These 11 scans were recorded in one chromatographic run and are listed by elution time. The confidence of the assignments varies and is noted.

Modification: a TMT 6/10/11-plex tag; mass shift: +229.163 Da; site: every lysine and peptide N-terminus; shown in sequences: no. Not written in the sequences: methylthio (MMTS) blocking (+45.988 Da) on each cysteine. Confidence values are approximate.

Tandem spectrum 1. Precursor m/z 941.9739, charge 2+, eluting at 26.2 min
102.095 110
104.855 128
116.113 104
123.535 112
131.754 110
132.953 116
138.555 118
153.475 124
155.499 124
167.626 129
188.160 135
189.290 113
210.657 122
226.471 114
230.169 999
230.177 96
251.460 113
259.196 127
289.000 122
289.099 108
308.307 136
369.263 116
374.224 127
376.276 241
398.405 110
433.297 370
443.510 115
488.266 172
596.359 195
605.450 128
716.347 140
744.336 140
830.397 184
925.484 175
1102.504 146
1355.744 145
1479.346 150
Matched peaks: 376.276 (y1), 433.297 (y2), 596.359 (y3), 925.484 (y7), 374.224 (b2), 488.266 (b4), 716.347 (b8), 830.397 (b10), 1102.504 (b13), 259.196 (a1), 230.169 (whole tag)
Match: GSGGGGGGGGQGSANYGK (confidence 99%)
Precursor error: -0.1 ppm | Cleavages seen: 9 of 17 | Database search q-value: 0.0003 | Protein's organism: Oryctolagus cuniculus

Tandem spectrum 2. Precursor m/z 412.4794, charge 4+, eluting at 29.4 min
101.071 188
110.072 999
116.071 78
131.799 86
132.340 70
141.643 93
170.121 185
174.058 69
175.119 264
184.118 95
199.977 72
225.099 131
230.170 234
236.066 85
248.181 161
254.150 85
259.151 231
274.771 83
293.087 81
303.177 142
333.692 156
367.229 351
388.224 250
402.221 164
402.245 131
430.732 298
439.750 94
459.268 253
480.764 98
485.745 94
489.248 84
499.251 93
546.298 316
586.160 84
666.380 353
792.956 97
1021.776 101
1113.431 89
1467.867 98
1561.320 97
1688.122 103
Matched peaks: 175.119 (y1), 303.177 (y2), 402.245 (y3), 459.268 (y4), 546.298 (y5), 367.229 (b1), 184.118 (b1^2), 666.380 (b4), 333.692 (b4^2), 402.221 (b5^2), 430.732 (b6^2), 101.071 (imm Q), 110.072 (imm H), 230.170 (whole tag)
Match: HLADHGQLSGVQR (confidence 99%)
Precursor error: +2.0 ppm | Cleavages seen: 9 of 12 | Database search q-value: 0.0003

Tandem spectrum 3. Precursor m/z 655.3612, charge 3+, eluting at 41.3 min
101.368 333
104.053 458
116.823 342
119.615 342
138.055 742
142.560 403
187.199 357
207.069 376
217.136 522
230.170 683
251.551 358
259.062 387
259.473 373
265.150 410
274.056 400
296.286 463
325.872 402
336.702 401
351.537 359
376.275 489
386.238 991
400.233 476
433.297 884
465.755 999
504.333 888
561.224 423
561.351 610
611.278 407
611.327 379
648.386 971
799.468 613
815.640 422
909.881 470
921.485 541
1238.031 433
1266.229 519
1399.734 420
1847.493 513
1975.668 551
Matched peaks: 376.275 (y1), 433.297 (y2), 504.333 (y3), 561.351 (y4), 648.386 (y5), 921.485 (y8), 799.468 (b5), 400.233 (b5^2), 465.755 (b6^2), 104.053 (imm M), 230.170 (whole tag)
Match: RDQAVMISGESGAGK (confidence 99%)
Precursor error: +2.8 ppm | Cleavages seen: 8 of 14 | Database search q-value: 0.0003 | Protein's organism: Oryctolagus cuniculus

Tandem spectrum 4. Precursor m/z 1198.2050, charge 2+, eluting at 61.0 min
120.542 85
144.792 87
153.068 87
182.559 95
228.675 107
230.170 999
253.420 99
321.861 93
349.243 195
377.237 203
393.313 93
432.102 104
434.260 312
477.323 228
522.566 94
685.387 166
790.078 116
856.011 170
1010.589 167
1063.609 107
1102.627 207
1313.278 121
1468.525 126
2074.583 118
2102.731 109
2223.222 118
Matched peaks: 477.323 (y2), 1102.627 (y8), 856.011 (y12^2), 377.237 (b1), 434.260 (b2), 685.387 (b5), 349.243 (a1), 230.170 (whole tag)
Match: FGPPGPPGKPEVSNVTK (confidence 90%)
Precursor error: +3.1 ppm | Cleavages seen: 5 of 16 | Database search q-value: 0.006

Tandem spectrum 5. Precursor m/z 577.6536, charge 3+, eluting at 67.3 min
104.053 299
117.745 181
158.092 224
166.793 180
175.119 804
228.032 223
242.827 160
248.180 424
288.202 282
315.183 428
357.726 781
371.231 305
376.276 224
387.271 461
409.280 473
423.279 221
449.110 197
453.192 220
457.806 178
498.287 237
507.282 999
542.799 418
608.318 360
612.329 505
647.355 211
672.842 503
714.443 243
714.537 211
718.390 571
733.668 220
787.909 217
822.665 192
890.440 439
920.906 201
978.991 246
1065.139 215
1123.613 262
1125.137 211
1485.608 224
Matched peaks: 175.119 (y1), 288.202 (y2), 387.271 (y3), 647.355 (y5), 718.390 (y6), 890.440 (y8), 315.183 (b3^2), 507.282 (b7^2), 542.799 (b8^2), 608.318 (b9^2), 672.842 (b10^2), 158.092 (y1-NH3), 498.287 (b2-NH3), 612.329 (b3-NH3), 104.053 (imm M)
Match: RENIVGDAMEVLR (confidence 99%)
Precursor error: +2.4 ppm | Cleavages seen: 8 of 12 | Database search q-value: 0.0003 | Protein's organism: Oryctolagus cuniculus

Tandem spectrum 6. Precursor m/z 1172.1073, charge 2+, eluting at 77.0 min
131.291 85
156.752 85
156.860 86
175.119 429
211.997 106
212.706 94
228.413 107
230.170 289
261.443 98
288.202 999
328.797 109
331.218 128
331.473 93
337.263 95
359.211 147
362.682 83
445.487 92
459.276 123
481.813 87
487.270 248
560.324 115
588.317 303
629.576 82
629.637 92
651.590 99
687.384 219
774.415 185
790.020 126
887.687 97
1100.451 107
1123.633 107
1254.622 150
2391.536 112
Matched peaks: 175.119 (y1), 288.202 (y2), 359.211 (b1), 487.270 (b2), 588.317 (b3), 687.384 (b4), 774.415 (b5), 331.218 (a1), 459.276 (a2), 560.324 (a3), 230.170 (whole tag)
Match: EQTVSVSETFQINTFDLR (confidence 90%)
Precursor error: +1.9 ppm | Cleavages seen: 7 of 17 | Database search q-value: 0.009 | Protein's organism: Oryctolagus cuniculus

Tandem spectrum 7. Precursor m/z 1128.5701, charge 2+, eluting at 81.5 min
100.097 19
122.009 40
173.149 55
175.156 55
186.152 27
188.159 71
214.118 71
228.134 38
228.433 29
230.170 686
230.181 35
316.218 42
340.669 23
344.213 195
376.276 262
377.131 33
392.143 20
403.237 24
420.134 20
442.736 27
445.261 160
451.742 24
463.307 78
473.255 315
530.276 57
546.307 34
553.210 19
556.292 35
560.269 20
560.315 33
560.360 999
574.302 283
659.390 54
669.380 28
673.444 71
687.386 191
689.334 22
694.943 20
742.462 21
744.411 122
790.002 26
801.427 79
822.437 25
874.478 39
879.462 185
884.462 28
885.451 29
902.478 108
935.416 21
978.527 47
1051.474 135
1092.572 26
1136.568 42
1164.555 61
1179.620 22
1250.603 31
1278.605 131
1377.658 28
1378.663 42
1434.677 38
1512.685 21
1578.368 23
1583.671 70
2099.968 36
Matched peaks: 376.276 (y1), 463.307 (y2), 560.360 (y3), 673.444 (y4), 822.437 (y5), 879.462 (y6), 978.527 (y7), 1092.572 (y8), 344.213 (b1), 473.255 (b2), 574.302 (b3), 687.386 (b4), 744.411 (b5), 801.427 (b6), 902.478 (b7), 1051.474 (b8), 1164.555 (b9), 1278.605 (b10), 1377.658 (b11), 1434.677 (b12), 556.292 (b3-H2O), 669.380 (b4-H2O), 884.462 (b7-H2O), 885.451 (b7-NH3), 316.218 (a1), 445.261 (a2), 546.307 (a3), 659.390 (a4), 874.478 (a7), 1136.568 (a9), 1250.603 (a10), 214.118 (int(NV)), 228.134 (int(LN)), 377.131 (int(CLN)), 420.134 (int(NVGC)), 230.170 (whole tag), 1378.663 (b11 isotope)
Match: NETLGGTCLNVGCIPSK (confidence 99%)
Precursor error: +3.0 ppm | Cleavages seen: 16 of 16 | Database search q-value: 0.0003

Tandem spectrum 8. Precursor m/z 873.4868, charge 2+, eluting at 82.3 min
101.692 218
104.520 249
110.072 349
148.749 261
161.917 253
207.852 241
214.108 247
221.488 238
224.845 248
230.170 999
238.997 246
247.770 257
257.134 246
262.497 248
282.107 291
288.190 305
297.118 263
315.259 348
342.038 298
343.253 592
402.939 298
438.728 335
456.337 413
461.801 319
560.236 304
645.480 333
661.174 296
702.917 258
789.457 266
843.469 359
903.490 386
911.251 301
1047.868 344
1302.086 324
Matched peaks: 843.469 (y8), 343.253 (b1), 456.337 (b2), 903.490 (b7), 315.259 (a1), 230.170 (whole tag)
Match: LLLCGGAPLSAATQR (confidence 60%)

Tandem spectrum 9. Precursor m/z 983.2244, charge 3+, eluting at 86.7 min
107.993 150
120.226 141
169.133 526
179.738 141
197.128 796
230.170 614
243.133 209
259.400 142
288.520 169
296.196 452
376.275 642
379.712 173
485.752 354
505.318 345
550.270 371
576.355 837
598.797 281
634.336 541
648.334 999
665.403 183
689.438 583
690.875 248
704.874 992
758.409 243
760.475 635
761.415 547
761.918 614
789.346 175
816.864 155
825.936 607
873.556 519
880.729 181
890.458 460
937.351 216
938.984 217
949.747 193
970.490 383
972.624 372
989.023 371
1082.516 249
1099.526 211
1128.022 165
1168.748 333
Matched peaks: 376.275 (y1), 505.318 (y2), 576.355 (y3), 689.438 (y4), 760.475 (y5), 873.556 (y6), 972.624 (y7), 1168.748 (y9), 758.409 (b4), 379.712 (b4^2), 970.490 (b6), 485.752 (b6^2), 1099.526 (b7), 550.270 (b7^2), 598.797 (b8^2), 648.334 (b9^2), 704.874 (b10^2), 761.415 (b11^2), 825.936 (b12^2), 890.458 (b13^2), 938.984 (b14^2), 1082.516 (b7-NH3), 169.133 (int(PV-CO)), 197.128 (int(PV)), 243.133 (int(LE)), 296.196 (int(PVV)), 230.170 (whole tag), 761.918 (b11^2 isotope)
Match: AWRDPDEPVLLEEPVVLALAEK (confidence 99%)
Precursor error: +1.4 ppm | Cleavages seen: 17 of 21 | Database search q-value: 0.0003 | Protein's organism: Oryctolagus cuniculus

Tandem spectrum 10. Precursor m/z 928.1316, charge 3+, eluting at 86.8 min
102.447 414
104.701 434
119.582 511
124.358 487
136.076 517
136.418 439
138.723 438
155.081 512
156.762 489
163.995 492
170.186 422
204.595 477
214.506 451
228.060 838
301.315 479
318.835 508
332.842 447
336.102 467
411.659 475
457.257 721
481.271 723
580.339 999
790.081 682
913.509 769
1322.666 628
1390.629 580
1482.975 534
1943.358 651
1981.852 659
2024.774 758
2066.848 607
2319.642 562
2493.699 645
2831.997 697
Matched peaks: 1322.666 (y12), 481.271 (b3), 580.339 (b4), 913.509 (b7), 457.257 (b7^2), 136.076 (imm Y)
Match: GHGVYLGMPGCLPAYDALAGEFIR (confidence 60%)

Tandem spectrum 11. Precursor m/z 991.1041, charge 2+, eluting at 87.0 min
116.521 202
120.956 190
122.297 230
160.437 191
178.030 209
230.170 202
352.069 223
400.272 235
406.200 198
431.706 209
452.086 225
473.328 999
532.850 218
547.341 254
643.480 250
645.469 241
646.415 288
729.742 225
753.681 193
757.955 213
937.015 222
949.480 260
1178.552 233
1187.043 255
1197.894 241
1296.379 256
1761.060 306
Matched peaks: 473.328 (y2), 400.272 (b2), 547.341 (b3), 646.415 (b4), 230.170 (whole tag)
Match: GIFVIGFSYPVVPK (confidence 90%)
Precursor error: +4.2 ppm | Cleavages seen: 4 of 13 | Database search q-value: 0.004 | Protein's organism: Oryctolagus cuniculus

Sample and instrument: The sample was taken from Oryctolagus cuniculus. Sample conditions: strain: New Zealand White; material: left ventricular myocardium; tmt channels: daunorubicin-treated and saline control, 3 animals each. For digestion, trypsin was used. How were the spectra acquired? On Q Exactive, using HCD.